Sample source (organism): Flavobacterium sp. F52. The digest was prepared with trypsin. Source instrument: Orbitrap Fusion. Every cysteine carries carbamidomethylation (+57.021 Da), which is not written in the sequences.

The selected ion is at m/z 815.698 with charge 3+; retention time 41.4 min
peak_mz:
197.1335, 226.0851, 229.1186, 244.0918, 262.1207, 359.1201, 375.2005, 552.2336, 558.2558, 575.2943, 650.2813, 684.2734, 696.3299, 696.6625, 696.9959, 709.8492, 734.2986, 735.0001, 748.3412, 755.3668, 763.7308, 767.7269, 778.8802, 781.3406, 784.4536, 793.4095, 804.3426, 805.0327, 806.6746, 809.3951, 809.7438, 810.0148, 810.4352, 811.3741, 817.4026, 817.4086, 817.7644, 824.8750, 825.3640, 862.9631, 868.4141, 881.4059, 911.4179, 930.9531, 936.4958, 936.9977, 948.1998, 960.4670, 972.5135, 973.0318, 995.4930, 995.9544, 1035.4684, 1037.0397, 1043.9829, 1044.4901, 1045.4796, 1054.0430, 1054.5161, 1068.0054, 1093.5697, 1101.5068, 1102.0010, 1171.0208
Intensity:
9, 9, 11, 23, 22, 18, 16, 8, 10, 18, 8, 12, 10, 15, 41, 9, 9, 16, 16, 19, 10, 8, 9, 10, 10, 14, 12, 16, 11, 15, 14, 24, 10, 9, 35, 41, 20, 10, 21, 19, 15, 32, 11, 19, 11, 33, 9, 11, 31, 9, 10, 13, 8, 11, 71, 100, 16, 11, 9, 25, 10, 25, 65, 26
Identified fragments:
| m/z | ion |
|---|---|
| 824.8750 | y14 2+ |
| 881.4059 | y15 2+ |
| 930.9531 | y16 2+ |
| 1043.9829 | y18 2+ |
| 696.3299 | y18 3+ |
| 1101.5068 | y19 2+ |
| 244.0918 | b2 |
| 359.1201 | b3 |
| 684.2734 | b6 |
| 1035.4684 | y18-NH3 2+ |
| 226.0851 | b2-H2O |
| 810.0148 | p-NH3 3+ |
| 696.6625 | y18 3+ isotope |
| 1044.4901 | y18 2+ isotope |
| 1102.0010 | y19 2+ isotope |
Rank 1: NEDPEVILDEMEQGVEGHNYK, 90%
Modified residues: none; Calculated mass: 2444.0802 Da; Cleavages seen: 5 of 20; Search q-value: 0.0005; Neutral mass: 2444.072 Da; Order not fixed by the main ion series: N1-E2, P4-E5, L8-K21